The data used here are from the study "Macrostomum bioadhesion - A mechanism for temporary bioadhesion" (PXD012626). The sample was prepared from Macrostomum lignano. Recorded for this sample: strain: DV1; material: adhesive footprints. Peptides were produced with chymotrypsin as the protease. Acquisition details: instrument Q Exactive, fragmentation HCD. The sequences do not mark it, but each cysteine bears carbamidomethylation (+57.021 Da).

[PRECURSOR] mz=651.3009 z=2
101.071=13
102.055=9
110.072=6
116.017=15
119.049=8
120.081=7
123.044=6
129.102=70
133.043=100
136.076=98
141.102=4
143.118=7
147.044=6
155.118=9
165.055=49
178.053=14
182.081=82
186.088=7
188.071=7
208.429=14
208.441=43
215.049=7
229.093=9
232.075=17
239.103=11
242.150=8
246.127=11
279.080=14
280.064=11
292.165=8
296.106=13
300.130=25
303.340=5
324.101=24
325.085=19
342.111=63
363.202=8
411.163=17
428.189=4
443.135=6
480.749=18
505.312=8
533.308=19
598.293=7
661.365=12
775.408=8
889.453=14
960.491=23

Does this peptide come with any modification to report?
Negative.

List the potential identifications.
KYAGLQGGNACY
Probability correct: 99%

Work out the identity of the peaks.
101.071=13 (imm Q)
102.055=9 (unknown)
110.072=6 (unknown)
116.017=15 (unknown)
119.049=8 (unknown)
120.081=7 (unknown)
123.044=6 (unknown)
129.102=70 (unknown)
133.043=100 (imm C(cam))
136.076=98 (imm Y)
141.102=4 (unknown)
143.118=7 (unknown)
147.044=6 (unknown)
155.118=9 (unknown)
165.055=49 (unknown)
178.053=14 (unknown)
182.081=82 (y1)
186.088=7 (unknown)
188.071=7 (unknown)
208.429=14 (unknown)
208.441=43 (unknown)
215.049=7 (unknown)
229.093=9 (internal GGN)
232.075=17 (unknown)
239.103=11 (unknown)
242.150=8 (internal AGL)
246.127=11 (unknown)
279.080=14 (unknown)
280.064=11 (unknown)
292.165=8 (b2)
296.106=13 (unknown)
300.130=25 (internal GGNA)
303.340=5 (unknown)
324.101=24 (y2-H2O)
325.085=19 (unknown)
342.111=63 (y2)
363.202=8 (b3)
411.163=17 (unknown)
428.189=4 (unknown)
443.135=6 (unknown)
480.749=18 (b10++)
505.312=8 (a5)
533.308=19 (b5)
598.293=7 (unknown)
661.365=12 (b6)
775.408=8 (b8)
889.453=14 (b9)
960.491=23 (b10)

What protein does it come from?
WSC domain-containing protein (BOX15_Mlig032065g1, A0A267G580), residues 1139 to 1150; the same sequence is also encoded elsewhere (other genes: 5).

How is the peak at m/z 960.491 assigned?
That's b10 at m/z 960.491, in other words the first 10 residues (KYAGLQGGNA), charge 1+.

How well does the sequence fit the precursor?
Calculated m/z: 651.3008; error: +0.2 ppm.